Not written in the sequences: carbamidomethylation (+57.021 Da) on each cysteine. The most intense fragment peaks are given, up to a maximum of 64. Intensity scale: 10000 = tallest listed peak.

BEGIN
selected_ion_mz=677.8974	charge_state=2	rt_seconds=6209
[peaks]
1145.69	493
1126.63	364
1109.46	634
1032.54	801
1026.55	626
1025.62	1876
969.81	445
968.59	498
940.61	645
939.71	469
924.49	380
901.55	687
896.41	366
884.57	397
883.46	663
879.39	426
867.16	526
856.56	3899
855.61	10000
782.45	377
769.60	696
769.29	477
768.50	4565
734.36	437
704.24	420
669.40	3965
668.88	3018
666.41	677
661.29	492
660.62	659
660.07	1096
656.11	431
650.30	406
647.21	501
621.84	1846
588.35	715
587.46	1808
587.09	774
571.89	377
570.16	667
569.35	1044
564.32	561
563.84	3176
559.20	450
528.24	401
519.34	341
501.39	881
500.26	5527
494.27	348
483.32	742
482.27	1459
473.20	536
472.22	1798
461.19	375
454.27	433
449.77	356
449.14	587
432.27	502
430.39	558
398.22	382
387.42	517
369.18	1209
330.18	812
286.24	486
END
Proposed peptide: DLTGLSPLQLAVK - confident, 99%
Chemical formula: C61H107N15O19 | Bonds covered: 6 of 12 | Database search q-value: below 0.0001 | Protein match: Ion transport domain-containing protein (AB1Y20_005058, A0AB34J363) | Location: 313-325 | Observed mass: 1353.780 Da
Annotation:
b3 330.18
b4-18 369.18
y4 430.39
a5 472.22
b5-18 482.27
b5 500.26
b5 13C 501.39
y11^2+ 563.84
b6-18 569.35
b6 587.46
b6 13C 588.35
b7-18 666.41
p-18^2+ 668.88
y7 768.50
y8 855.61
y8 13C 856.56
y9 968.59
y10 1025.62
y10 13C 1026.55
y11 1126.63

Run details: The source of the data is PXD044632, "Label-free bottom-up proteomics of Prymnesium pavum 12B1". The sample is from Prymnesium parvum. Lyophilized cells lysed in urea/SDS buffer, sonicated, reduced (DTT), alkylated (IAA), trypsin digested; nanoLC C18 (150 mm) 183-min gradient, Orbitrap Fusion positive mode, data-dependent HCD with ion-trap MS2. Conditions of this sample: strain: 12B1; material: lyophilized cell pellet; extract: tryptic peptides (urea/SDS lysate). Protease: trypsin. The measurements used Orbitrap Fusion as the mass spectrometer and CID for fragmentation. The fragment scans are low resolution (about ±0.5 m/z).